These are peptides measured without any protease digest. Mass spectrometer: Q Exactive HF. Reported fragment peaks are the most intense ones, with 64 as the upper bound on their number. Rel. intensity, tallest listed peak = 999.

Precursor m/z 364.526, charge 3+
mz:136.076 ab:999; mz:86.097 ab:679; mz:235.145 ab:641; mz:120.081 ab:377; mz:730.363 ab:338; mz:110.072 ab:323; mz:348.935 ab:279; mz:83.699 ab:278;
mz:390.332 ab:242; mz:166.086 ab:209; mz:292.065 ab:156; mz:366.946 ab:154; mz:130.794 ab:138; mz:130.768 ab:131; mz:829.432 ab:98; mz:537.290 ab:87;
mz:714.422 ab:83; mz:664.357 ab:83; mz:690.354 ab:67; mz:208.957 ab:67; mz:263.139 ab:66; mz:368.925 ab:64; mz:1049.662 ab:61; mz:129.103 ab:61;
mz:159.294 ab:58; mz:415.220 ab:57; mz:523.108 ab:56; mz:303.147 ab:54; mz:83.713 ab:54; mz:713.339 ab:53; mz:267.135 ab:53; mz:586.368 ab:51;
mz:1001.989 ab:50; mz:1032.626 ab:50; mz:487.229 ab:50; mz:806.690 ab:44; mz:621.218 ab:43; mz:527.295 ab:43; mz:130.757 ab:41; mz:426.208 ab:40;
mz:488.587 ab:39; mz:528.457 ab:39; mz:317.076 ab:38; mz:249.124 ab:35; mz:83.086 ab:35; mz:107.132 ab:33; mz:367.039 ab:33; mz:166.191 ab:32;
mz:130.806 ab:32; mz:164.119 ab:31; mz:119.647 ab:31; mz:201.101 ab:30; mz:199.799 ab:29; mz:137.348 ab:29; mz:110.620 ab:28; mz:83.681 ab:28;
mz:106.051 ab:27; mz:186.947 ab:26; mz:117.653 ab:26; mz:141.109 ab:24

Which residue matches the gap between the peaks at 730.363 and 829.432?
The observed gap, 99.069, agrees with the residue mass of valine (V), 99.068.

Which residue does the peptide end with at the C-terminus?
F, that is, phenylalanine.

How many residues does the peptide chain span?
It has 9 residues.

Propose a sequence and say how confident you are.
VYVSRPSHF, probability 0.99

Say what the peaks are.
166.09 (y1), 303.15 (y2), 487.23 (y4), 730.36 (y6), 829.43 (y7), 415.22 (y7 2+), 263.14 (b2), 713.34 (y6-NH3), 235.15 (a2), 110.07 (imm. H), 120.08 (imm. F), 136.08 (imm. Y)

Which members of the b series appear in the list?
b2.

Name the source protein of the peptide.
Signal transducer and activator of transcription 2 (STAT2, P52630), residues 832 to 840.

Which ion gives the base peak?
m/z 136.076 is due to imm. Y, that is, the immonium ion of tyrosine.

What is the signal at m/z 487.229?
The ion y4 gives the peak at m/z 487.229; it corresponds to the last 4 residues (PSHF), charge 1+.